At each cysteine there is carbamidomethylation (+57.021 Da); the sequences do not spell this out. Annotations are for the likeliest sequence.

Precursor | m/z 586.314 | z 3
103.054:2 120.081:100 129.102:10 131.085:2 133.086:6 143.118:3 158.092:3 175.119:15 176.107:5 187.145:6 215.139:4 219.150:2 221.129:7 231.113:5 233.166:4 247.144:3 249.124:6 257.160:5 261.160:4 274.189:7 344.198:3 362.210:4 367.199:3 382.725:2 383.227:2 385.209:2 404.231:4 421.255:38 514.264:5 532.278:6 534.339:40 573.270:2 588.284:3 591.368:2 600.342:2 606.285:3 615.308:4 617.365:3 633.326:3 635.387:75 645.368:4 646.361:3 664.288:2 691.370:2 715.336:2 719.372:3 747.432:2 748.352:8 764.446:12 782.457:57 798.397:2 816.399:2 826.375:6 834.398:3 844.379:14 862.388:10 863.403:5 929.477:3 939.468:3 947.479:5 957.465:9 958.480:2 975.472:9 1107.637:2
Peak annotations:
immonium F 120.081
y1-NH3 158.092
y1 175.119
internal-TL-CO 187.145
internal-TL 215.139
internal-FV-CO 219.150
internal-FT-CO 221.129
internal-FT-H2O 231.113
internal-LF-CO 233.166
internal-FV 247.144
internal-FT 249.124
y2-NH3 257.160
internal-LF 261.160
y2 274.189
internal-LFT-H2O 344.198
internal-LFT 362.210
b3-H2O 367.199
y6-H2O++ 382.725
b3 385.209
y3-NH3 404.231
y3 421.255
b4-H2O 514.264
b4 532.278
y4 534.339
b5-H2O 615.308
b5 633.326
y5 635.387
b6 748.352
y6-H2O 764.446
y6 782.457
a8 834.398
b8-H2O 844.379
b8 862.388
a9 947.479
b9-H2O 957.465
b9 975.472
Candidate: (fo)-LDKFTDGGLFTLFVR (confidence 80%); LDK(fo)FTDGGLFTLFVR (confidence 5%)
These differ only in where the modification sits.
Organism: Saccharomyces cerevisiae; Observed mass: 1755.920 Da

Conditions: Organism(s): Saccharomyces cerevisiae. Recorded for this sample: material: mitochondria. Proteins were cut into peptides with trypsin. Run on Orbitrap Exploris 480.